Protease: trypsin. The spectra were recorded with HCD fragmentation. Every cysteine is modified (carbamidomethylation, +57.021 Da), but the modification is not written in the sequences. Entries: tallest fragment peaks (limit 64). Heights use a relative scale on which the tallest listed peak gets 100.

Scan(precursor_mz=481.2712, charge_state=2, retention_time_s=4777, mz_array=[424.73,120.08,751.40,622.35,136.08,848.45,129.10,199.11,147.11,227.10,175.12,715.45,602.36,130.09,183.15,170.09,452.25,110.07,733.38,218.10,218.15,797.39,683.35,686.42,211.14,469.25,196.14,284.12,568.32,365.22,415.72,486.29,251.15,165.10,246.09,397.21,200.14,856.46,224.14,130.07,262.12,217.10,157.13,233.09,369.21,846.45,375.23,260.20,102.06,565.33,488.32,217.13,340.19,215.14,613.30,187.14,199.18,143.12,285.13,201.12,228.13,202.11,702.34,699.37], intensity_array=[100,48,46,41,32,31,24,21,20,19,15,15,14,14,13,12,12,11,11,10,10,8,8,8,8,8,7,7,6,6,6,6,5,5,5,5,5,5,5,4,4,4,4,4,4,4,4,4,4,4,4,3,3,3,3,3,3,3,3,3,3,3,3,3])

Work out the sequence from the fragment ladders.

Since the precursor at m/z 481.2712 has charge 2+, its neutral mass is 960.528 Da.

The y ladder begins at 19.018 (water plus a proton) and is read from the C-terminus:
y1 147.11: +128.09 = K
y2 218.15: +71.04 = A
y3 365.22: +147.07 = F
y4 452.25: +87.03 = S
y5 565.33: +113.08 = L/I
y6 622.35: +57.02 = G
y7 751.40: +129.05 = a gap consistent with E
y8 848.45: +97.05 = P
Last y ion to MH+: 113.09 = L/I

Take a proton (1.007) as the start and read the b series from the N-terminus:
b2 211.14: +210.13 = maybe L/I + P; order not shown
b3 340.19: +129.05 = a gap consistent with E
b4 397.21: +57.02 = G

The steps fix LP[gap 129.05]GLSFAK, where a mass stands for residues that they leave open. L is written for L/I.

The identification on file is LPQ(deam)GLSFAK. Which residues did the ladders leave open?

129.05 Da is Q(deam), whose residues add up to 129.043.
Its calculated mass is 960.528 Da, and the precursor gives 960.528.

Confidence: 0.99
Assigned peaks: imm(F) (120.08) | y1-18 (129.10) | y1-17 (130.09) | y1 (147.11) | a2 (183.15) | internal PQ(deam)-28 (199.11) | y2-18 (200.14) | y2-17 (201.12) | b2 (211.14) | y2 (218.15) | internal PQ(deam) (227.10) | internal PQ(deam)G (284.12) | b3 (340.19) | y3 (365.22) | a4 (369.21) | b4 (397.21) | y8-18^2 (415.72) | y8^2 (424.73) | y4 (452.25) | y5 (565.33) | y6 (622.35) | y7-18 (733.38) | y7 (751.40) | y8 (848.45)
Probable co-eluting peptide: YNDVFFR (2+, m/z 480.73): y1 (175.12) | y3 (469.25) | y4 (568.32) | y5 (683.35) | y6 (797.39)